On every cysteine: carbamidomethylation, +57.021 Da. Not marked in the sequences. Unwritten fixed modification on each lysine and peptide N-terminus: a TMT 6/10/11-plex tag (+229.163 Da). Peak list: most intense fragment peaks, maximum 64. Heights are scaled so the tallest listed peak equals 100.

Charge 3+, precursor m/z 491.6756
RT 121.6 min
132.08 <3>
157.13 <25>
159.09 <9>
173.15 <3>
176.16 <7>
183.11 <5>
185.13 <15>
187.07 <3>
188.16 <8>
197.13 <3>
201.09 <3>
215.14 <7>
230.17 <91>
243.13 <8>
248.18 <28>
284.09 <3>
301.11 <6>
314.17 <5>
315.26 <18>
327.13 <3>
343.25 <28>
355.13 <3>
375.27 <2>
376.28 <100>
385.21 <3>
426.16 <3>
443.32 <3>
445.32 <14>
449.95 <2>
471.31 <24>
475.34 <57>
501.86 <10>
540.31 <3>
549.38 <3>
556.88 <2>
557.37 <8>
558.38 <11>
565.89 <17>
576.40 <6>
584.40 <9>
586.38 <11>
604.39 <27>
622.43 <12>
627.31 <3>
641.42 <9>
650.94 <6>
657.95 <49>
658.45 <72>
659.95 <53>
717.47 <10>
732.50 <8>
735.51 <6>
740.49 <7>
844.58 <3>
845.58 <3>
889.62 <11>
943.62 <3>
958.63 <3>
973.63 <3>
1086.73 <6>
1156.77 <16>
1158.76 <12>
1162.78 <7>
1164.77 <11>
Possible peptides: {"LQIGVKK": 0.99}
Mods: only the fixed ones
Calculated mass: 1472.0059 Da
Intensity explained: 38%
Protein: Peptidyl-prolyl cis-trans isomerase FKBP2 (FKBP2, P26885)
Measured neutral mass: 1472.005 Da
Residues the ladder does not order: none
Peak identities: 230.17: tag ion, 315.26: a1, 343.25: b1, 376.28: y1, 443.32: a2, 445.32: y4(2+), 471.31: b2, 501.86: y5(2+), 549.38: b6(2+), 557.37: y6-17(2+), 565.89: y6(2+), 584.40: b3, 641.42: b4, 740.49: b5, 889.62: y4

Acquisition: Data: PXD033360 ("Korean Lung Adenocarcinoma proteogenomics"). Species: Homo sapiens. Recorded for this sample: material: lung tissue; clinical group: never-smoker lung adenocarcinoma without EGFR or ALK alteration; extract: tryptic peptides, high-pH reversed-phase fraction, global proteome; fraction: 8. Proteolysis was carried out with trypsin. Peptides were fragmented with HCD and the spectra were recorded on Q Exactive.